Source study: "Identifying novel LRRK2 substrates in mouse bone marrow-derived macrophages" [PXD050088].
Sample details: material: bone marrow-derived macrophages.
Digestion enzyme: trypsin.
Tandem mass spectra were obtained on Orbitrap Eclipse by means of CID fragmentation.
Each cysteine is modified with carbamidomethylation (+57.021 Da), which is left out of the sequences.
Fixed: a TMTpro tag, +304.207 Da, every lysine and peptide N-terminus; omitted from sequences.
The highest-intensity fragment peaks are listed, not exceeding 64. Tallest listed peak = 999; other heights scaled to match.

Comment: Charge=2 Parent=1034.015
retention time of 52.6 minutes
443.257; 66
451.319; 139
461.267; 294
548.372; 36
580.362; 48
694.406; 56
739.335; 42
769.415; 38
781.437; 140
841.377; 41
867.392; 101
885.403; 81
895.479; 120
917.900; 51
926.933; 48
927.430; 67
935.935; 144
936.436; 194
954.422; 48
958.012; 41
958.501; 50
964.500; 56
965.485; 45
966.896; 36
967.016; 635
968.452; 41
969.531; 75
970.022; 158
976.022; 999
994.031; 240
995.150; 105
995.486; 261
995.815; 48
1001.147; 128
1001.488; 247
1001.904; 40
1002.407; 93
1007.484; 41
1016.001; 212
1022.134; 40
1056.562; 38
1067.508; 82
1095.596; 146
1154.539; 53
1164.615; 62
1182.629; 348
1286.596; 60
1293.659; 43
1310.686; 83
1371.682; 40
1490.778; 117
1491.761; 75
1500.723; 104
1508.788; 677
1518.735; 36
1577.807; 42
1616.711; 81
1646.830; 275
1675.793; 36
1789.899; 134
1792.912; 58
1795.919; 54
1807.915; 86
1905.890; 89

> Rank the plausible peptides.
SS[Phospho]PTQSLSNSNEK, probability 0.98

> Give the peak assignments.
y1 at 451.319, b2-H3PO4 at 461.267, y2 at 580.362, y3 at 694.406, b4-H2O at 739.335, y4 at 781.437, b5-H2O at 867.392, b5 at 885.403, y5 at 895.479, b6-H2O at 954.422, y6-H2O at 964.500, y6-NH3 at 965.485, b7-H2O at 1067.508, y7 at 1095.596, b8-H2O at 1154.539, y8-H2O at 1164.615, y8 at 1182.629, b9 at 1286.596, y9-NH3 at 1293.659, y9 at 1310.686, y11-H2O at 1490.778, y11-NH3 at 1491.761, y11 at 1508.788, b12-H3PO4 at 1518.735, y12-H3PO4 at 1577.807, b12 at 1616.711, y12 at 1675.793

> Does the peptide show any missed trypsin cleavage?
No.